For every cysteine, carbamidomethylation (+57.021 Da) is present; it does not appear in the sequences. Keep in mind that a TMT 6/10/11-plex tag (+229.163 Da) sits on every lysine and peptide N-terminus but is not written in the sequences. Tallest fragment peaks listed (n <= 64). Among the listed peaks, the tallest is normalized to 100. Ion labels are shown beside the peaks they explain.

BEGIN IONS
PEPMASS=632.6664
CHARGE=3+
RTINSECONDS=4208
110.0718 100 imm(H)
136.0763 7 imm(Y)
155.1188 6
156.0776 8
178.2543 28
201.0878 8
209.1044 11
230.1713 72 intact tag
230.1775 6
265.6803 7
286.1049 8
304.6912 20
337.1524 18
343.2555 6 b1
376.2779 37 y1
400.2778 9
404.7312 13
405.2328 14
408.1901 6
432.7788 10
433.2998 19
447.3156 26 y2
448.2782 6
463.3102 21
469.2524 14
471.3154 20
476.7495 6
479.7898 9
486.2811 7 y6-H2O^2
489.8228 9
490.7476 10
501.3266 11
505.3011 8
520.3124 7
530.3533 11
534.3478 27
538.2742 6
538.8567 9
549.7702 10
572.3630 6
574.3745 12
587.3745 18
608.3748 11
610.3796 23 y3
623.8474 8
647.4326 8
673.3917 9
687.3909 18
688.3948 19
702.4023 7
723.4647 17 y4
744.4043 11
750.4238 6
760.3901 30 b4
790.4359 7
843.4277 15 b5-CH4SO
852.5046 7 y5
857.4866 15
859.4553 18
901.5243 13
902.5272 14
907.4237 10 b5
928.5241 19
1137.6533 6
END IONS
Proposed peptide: ICQEM[+15.9949]HELYAK - near certain
Modifications: oxidation on M5
Calculated monoisotopic mass: 1894.9687 Da
Share of listed intensity explained: 37%
Bond coverage: 8 of 10
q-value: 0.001
Protein match: CRISPR-associated exonuclease Cas4 (Dhaf_2187, B8FSL0)
Precursor neutral mass: 1894.977 Da
Order not shown by the fragments: C2-E4

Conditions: Sample origin: Desulfitobacterium hafniense DCB-2. The sample: strain: DCB-2; material: cells; extract: OFF-Gel peptide fraction; fraction: 05. Protease for the digest: trypsin. The mass spectrometer used was Orbitrap Fusion Lumos, with HCD as the fragmentation method.